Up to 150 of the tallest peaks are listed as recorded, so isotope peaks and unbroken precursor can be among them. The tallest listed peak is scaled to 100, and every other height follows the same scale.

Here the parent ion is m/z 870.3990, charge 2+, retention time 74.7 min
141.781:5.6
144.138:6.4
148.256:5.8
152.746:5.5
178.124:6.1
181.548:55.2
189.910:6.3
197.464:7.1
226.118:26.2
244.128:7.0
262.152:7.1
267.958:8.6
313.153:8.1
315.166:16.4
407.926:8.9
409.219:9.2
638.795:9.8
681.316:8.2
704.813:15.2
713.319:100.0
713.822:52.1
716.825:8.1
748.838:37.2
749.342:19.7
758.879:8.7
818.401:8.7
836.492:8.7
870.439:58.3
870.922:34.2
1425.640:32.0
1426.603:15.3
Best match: GSVAPSQM(+15.99)DEVDVFSR
Posterior probability: 0.90
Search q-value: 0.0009; Residues the ladder does not order: G1-V3, P5-V13, S15-R16
Fragment assignments: 226.118 [b3-H2O], 244.128 [b3], 262.152 [y2], 313.153 [internal PSQ], 315.166 [b4], 409.219 [y3], 681.316 [y12-CH4SO(2+)], 704.813 [y12-NH3(2+)], 713.319 [y12(2+)], 713.822 [y12(2+)+i], 748.838 [y13(2+)], 749.342 [y13(2+)+i], 1425.640 [y12]

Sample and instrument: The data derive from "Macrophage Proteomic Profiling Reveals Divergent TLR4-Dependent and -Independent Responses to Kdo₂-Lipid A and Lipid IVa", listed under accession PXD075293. The biological material was derived from Mus musculus. Conditions of this sample: strain: immortalized bone-marrow-derived macrophages (iBMDM); material: cells; genotype: wild type; treatment: Pam3CSK4 priming then transfected Kdo2-lipid A (double stimulation); time: 6 h priming then 24 h transfection. The digestion used trypsin. Fragment spectra were generated by HCD and measured on LTQ Orbitrap Elite.